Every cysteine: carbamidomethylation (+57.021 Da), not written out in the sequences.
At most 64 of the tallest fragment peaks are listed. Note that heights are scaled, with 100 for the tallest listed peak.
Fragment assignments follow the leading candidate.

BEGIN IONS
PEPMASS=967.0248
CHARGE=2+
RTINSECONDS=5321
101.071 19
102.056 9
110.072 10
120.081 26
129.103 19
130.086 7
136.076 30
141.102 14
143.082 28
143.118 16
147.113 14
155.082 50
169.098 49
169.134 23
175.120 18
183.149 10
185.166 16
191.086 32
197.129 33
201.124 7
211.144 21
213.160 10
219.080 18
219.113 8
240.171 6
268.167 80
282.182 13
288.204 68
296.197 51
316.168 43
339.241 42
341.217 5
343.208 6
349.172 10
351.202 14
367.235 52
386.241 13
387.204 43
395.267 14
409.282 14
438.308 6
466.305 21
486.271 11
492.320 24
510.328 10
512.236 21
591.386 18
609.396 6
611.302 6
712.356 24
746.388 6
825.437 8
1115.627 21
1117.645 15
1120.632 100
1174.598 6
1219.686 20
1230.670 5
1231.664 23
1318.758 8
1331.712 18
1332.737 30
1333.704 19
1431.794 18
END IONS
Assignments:
y1	147.113
y3	349.172
y4	512.236
y5	611.302
y6	712.356
y7	825.437
y10	1120.632
y11	1219.686
y12	1318.758
b2	219.080
y1-H2O	129.103
y1-NH3	130.086
a2	191.086
int(PGL)	268.167
int(VVP)	296.197
int(PGLV)	367.235
int(VVPV)	395.267
int(LVVP)	409.282
int(PGLVV)	466.305
int(PVVIT)	510.328
int(PVVITV)	609.396
immonium E	102.056
immonium Y	136.076
Possible peptides:
1. SMEPGLVVPVVITVYSDK | 0.99
Mods: none
Error: +3.7 ppm
Intensity explained: 41%
Bonds covered: 10 of 17
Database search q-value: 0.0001
Source protein: Large ribosomal subunit protein uL11 (rplK, A0AA87NRU7)
Protein positions: 49-66
Measured neutral mass: 1932.035 Da

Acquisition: Sample conditions: organism: Treponema sp. T19; material: cell pellet. Cleavage enzyme: trypsin. Recorded on Q Exactive.